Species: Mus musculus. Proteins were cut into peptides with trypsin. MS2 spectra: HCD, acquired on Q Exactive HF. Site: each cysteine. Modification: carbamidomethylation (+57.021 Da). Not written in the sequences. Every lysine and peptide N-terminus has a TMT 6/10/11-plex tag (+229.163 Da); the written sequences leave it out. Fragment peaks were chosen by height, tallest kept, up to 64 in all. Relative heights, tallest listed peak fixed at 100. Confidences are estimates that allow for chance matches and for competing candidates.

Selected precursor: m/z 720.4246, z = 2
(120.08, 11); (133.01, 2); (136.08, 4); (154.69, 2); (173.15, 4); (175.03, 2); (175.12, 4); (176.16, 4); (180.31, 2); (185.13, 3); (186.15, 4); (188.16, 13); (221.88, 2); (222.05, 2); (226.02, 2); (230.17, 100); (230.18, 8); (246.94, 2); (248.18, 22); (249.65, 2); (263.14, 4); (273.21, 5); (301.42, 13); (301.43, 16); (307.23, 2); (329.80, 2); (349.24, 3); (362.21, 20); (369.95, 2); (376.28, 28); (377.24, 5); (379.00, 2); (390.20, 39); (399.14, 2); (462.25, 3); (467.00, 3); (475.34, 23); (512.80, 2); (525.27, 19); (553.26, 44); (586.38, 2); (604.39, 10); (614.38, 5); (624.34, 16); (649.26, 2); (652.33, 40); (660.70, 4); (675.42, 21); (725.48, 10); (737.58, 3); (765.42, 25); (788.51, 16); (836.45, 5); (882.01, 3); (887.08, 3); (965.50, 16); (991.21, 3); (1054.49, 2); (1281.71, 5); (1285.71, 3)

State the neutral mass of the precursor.
That works out to 1438.835 Da: (m/z − 1.00728) × 2.

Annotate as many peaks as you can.
376.28,y1
475.34,y2
604.39,y3
675.42,y4
788.51,y5
390.20,b1
553.26,b2
652.33,b3
765.42,b4
836.45,b5
965.50,b6
586.38,y3-H2O
362.21,a1
525.27,a2
624.34,a3
185.13,int LA
263.14,int YV
136.08,immonium Y
230.17,intact tag

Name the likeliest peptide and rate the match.
1. CYVLAEVK (confidence 0.99)

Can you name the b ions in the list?
b1, b2, b3, b4, b5 and b6.

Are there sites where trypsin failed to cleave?
No.

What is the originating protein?
Unconventional myosin-IXa (Myo9a, Q8C170), residues 60 to 67.

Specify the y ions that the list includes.
y1, y2, y3, y4 and y5.